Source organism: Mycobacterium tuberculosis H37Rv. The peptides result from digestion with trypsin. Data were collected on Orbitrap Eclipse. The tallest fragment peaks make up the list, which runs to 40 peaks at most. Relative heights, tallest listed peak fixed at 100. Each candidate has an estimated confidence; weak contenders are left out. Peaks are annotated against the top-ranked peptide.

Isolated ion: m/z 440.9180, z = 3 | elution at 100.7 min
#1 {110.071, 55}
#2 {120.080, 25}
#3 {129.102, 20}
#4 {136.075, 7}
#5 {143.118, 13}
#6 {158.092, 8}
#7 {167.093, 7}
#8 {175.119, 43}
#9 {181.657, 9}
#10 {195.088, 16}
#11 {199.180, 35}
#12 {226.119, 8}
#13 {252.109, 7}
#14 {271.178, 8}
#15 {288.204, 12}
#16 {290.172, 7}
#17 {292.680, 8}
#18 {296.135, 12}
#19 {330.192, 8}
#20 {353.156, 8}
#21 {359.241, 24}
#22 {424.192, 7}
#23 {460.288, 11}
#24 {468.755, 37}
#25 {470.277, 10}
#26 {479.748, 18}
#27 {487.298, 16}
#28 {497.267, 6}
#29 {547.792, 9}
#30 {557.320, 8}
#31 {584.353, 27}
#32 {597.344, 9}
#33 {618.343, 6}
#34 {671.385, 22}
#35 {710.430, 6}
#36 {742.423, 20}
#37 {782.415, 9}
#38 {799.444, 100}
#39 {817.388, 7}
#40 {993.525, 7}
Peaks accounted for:
- y1+, 175.119
- y2+, 288.204
- y3+, 359.241
- y4+, 487.298
- y5+, 584.353
- y5++, 292.680
- y6+, 671.385
- y7+, 742.423
- y8+, 799.444
- y9++, 468.755
- y10+, 993.525
- y10++, 497.267
- y11++, 547.792
- y1-NH3+, 158.092
- y2-NH3+, 271.178
- y4-NH3+, 470.277
- y8-NH3+, 782.415
- a2+, 199.180
- internal-GH-CO, 167.093
- internal-GH, 195.088
- internal-PQ, 226.119
- internal-GHG, 252.109
- internal-TGH, 296.135
- internal-TGHG, 353.156
- H immonium, 110.071
Sequences that fit:
1. LLTGHGASPQALR (0.99)
Molecular formula: C57H97N19O17
Calculated monoisotopic mass: 1319.7310 Da
Matched intensity: 76%
Bonds covered: 11 of 12
From protein: Chaperone protein ClpB (clpB, P9WPD1)
Species: Mycobacterium tuberculosis
Neutral mass: 1319.732 Da